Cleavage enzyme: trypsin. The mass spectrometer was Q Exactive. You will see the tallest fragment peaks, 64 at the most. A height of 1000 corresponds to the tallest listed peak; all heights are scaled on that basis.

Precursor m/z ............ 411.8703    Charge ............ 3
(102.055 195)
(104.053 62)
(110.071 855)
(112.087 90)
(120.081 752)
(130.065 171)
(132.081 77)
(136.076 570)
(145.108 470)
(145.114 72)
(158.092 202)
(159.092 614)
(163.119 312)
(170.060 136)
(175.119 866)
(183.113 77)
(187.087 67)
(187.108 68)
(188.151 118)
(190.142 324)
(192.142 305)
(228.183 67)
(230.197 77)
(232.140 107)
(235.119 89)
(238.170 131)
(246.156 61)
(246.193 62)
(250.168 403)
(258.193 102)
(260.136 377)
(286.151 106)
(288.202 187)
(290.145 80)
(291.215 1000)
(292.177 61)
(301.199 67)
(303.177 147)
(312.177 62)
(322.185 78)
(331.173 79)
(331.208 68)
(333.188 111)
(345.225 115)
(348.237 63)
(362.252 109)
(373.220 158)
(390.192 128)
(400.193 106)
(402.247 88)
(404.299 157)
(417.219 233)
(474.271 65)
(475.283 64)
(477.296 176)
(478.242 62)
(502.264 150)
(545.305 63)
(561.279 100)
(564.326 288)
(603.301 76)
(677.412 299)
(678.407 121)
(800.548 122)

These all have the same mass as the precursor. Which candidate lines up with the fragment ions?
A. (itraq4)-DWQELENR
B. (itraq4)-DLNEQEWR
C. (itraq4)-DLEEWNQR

(itraq4)-DLEEWNQR, labeled C. b and y ions matched in the spectrum: 2 for A, 3 for B and 7 for C.

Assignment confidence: 0.99
Fragment assignments:
immonium E 102.055
immonium R-NH3 112.087
whole tag 145.108
y1-NH3 158.092
immonium W 159.092
y1 175.119
a1 232.140
b1 260.136
y2-NH3 286.151
y2 303.177
a2 345.225
b2 373.220
y3-NH3 400.193
y3 417.219
a3 474.271
b3 502.264
y4 603.301